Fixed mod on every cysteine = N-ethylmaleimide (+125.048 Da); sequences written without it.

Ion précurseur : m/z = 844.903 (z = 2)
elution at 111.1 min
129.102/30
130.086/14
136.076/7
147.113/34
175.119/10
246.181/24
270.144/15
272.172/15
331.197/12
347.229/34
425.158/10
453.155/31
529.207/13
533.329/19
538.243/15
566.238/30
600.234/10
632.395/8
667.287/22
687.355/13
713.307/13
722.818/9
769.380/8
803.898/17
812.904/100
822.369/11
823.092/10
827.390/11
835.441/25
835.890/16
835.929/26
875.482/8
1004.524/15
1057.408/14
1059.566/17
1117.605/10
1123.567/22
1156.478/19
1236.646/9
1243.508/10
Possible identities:
- CSHLTM[Oxidation]NEVSVTVK (prob. 99%)
Modified residues: oxidation on M6
Elemental formula: C70H117N19O25S2
Cleavages seen: 11 of 13
From protein: Nibrin (nbs, Q9VT40)
Position in protein: 144-157
Protein's organism: Drosophila melanogaster
Order taken from the database: C1-S2, N7-E8
Assigned peaks: 129.102 -> y1-H2O, 130.086 -> y1-NH3, 147.113 -> y1, 246.181 -> y2, 347.229 -> y3, 425.158 -> a3, 453.155 -> b3, 529.207 -> b8²⁺, 533.329 -> y5, 538.243 -> a4, 566.238 -> b4, 632.395 -> y6, 667.287 -> b5, 687.355 -> y12²⁺, 713.307 -> b12-H2O²⁺, 812.904 -> p-CH4SO²⁺, 835.890 -> p-H2O²⁺, 875.482 -> y8, 1057.408 -> b8, 1059.566 -> y10-CH4SO, 1123.567 -> y10, 1156.478 -> b9, 1236.646 -> y11, 1243.508 -> b10

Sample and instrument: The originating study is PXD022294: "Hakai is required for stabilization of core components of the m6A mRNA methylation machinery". Source species: Drosophila melanogaster. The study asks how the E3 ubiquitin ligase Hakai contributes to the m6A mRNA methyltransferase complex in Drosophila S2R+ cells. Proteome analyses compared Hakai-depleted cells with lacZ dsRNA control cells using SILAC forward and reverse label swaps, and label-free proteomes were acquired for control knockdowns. Sample conditions: strain: S2R+; material: cells; genotype: control knockdown (lacZ dsRNA). Proteolytic enzyme: trypsin. Fragmentation by HCD; spectra measured on Q Exactive Plus.